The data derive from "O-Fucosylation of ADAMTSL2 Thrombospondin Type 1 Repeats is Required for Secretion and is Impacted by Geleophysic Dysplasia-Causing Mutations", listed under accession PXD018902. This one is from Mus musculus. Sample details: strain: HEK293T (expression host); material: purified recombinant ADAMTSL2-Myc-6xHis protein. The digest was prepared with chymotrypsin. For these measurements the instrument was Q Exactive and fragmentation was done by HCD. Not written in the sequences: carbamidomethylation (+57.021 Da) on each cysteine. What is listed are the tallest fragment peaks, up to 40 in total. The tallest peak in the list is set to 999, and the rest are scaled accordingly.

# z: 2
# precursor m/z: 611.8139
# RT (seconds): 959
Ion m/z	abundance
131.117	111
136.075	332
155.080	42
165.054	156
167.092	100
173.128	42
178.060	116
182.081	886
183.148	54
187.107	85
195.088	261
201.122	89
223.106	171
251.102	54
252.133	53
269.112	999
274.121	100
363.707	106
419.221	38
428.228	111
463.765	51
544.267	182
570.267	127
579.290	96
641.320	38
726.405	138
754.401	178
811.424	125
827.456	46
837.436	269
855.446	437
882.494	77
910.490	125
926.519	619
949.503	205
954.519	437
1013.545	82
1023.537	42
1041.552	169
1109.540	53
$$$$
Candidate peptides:
* LCNRPITVSY (firm, 99%)
Modifications: only the fixed ones
Elemental formula: C53H87N15O16S
Calculated mass: 1221.6176 Da
Matched intensity: 75%
Backbone bonds with an ion: 8 of 9
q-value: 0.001
Taxon: Mus musculus
Residues whose order the peaks leave open: N3-R4
Annotation: {"y1 +Y": 182.081, "y2 +S": 269.112, "y8": 949.503, "y9 +C": 1109.540, "b2 +LC": 274.121, "b4 +NR": 544.267, "b5 +P": 641.320, "b6 +I": 754.401, "b7 +T": 855.446, "b7++": 428.228, "b8 +V": 954.519, "b9 +S": 1041.552, "y2-H2O": 251.102, "b7-H2O": 837.436, "b7-H2O++": 419.221, "b9-H2O": 1023.537, "a6": 726.405, "a7": 827.456, "a8": 926.519, "int TV-CO": 173.128, "int VS": 187.107, "int TV": 201.122, "imm. Y": 136.075}